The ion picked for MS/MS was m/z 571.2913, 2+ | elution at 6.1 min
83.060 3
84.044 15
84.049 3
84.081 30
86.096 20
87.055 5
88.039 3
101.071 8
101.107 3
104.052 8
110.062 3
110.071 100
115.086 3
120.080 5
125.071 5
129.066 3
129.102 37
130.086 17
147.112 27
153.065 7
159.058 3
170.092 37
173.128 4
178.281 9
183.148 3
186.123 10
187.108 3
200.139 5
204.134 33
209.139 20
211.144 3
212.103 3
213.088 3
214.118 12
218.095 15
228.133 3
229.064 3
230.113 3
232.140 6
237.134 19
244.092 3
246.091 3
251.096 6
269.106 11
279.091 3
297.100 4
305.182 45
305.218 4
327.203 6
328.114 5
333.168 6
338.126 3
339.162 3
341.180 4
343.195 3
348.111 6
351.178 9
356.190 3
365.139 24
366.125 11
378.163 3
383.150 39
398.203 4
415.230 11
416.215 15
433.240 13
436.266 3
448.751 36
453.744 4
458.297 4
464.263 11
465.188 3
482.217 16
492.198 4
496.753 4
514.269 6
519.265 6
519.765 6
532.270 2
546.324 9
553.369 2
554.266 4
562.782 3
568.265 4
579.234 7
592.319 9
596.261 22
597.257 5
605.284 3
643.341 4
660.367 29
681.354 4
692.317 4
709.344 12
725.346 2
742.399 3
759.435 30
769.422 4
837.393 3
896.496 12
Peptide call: NMHVNIQTGK
P(correct): 99%
PTMs: none
Elemental formula: C47H80N16O15S
Calculated monoisotopic mass: 1140.5710 Da
Mass error: -2.6 ppm
Share of listed intensity explained: 78%
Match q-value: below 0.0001
Order taken from the database: none
Fragment ions: 110.071 = Imm-H, 305.182 = y3, 383.150 = b3, 129.102 = y1-H2O, 448.751 = y8++, 204.134 = y2, 84.081 = Imm-K-NH3, 759.435 = y7, 660.367 = y6, 147.112 = y1, 365.139 = b3-H2O, 596.261 = b5, 86.096 = Imm-L/I, 209.139 = internal-HV-CO, 237.134 = internal-HV, 130.086 = y1-NH3, 482.217 = b4, 218.095 = a2, 416.215 = y4-NH3, 84.044 = Imm-Q-NH3, 433.240 = y4, 709.344 = b6, 214.118 = internal-VN, 896.496 = y8, 366.125 = b3-NH3, 415.230 = y4-H2O, 269.106 = internal-MH, 464.263 = internal-HVNI, 186.123 = y2-H2O, 351.178 = internal-HVN, 546.324 = y5, 101.071 = Imm-Q, 104.052 = Imm-M, 579.234 = b5-NH3, 327.203 = internal-VNI, 514.269 = y9++, 200.139 = internal-NI-CO, 87.055 = a1, 643.341 = y6-NH3, 681.354 = a6, 568.265 = a5, 692.317 = b6-NH3, 246.091 = b2, 101.107 = Imm-K, 228.133 = internal-NI, 229.064 = b2-NH3, 187.108 = y2-NH3, 212.103 = internal-QT-H2O, 465.188 = b4-NH3, 356.190 = internal-NIQ, 230.113 = internal-QT, 562.782 = prec-NH3++, 343.195 = internal-IQT

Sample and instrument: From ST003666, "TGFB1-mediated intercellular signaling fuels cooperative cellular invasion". The sample analysed here came from Homo sapiens. Conditions of this sample: material: conditioned medium; strain: follower subpopulation. Protein cleavage by trypsin. Instrument and fragmentation method: Thermo Orbitrap Fusion Lumos Tribrid, HCD.